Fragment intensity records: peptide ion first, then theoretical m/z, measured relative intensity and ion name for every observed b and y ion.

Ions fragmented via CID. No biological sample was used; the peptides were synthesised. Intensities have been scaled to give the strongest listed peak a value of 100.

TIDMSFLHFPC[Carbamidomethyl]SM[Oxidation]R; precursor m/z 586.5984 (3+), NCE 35
(215.139 9%) (b2)
(330.166 3%) (b3)
(475.702 3%) (y7^2+)
(532.244 3%) (y8^2+)
(569.217 3%) (y4)
(605.778 4%) (y9^2+)
(649.294 11%) (y10^2+)
(666.270 3%) (y5)
(714.815 11%) (y11^2+)
(772.328 100%) (y12^2+)
(828.870 1%) (y13^2+)

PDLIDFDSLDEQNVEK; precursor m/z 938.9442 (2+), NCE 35
(276.155 2%) (y2)
(326.171 14%) (b3)
(375.224 5%) (y3)
(439.255 14%) (b4)
(489.267 9%) (y4)
(554.282 26%) (b5)
(588.773 4%) (y10^2+)
(617.325 11%) (y5)
(662.307 2%) (y11^2+)
(701.350 15%) (b6)
(719.820 5%) (y12^2+)
(746.368 35%) (y6)
(776.362 1%) (y13^2+)
(816.377 41%) (b7)
(832.904 9%) (y14^2+)
(861.395 52%) (y7)
(890.418 5%) (y15^2+)
(903.409 15%) (b8)
(974.479 16%) (y8)
(1016.494 9%) (b9)
(1061.511 77%) (y9)
(1131.520 26%) (b10)
(1176.538 67%) (y10)
(1260.563 6%) (b11)
(1323.606 74%) (y11)
(1388.622 11%) (b12)
(1438.633 100%) (y12)
(1502.665 5%) (b13)
(1551.717 22%) (y13)
(1601.733 11%) (b14)
(1664.801 6%) (y14)
(1730.776 12%) (b15)
(1779.828 4%) (y15)

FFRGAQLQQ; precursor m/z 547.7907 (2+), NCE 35
(275.135 11%) (y2)
(295.144 3%) (b2)
(354.185 2%) (b6^2+)
(388.219 15%) (y3)
(400.722 3%) (y7^2+)
(410.727 7%) (b7^2+)
(451.245 18%) (b3)
(474.756 42%) (b8^2+)
(508.267 15%) (b4)
(516.278 25%) (y4)
(579.304 16%) (b5)
(587.315 2%) (y5)
(644.336 10%) (y6)
(707.362 40%) (b6)
(800.437 12%) (y7)
(820.446 58%) (b7)
(947.506 1%) (y8)
(948.505 100%) (b8)

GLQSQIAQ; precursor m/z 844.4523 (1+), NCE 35
(299.171 3%) (b3)
(386.203 4%) (b4)
(459.256 3%) (y4)
(514.262 16%) (b5)
(546.288 9%) (y5)
(627.346 100%) (b6)
(674.347 8%) (y6)
(698.383 97%) (b7)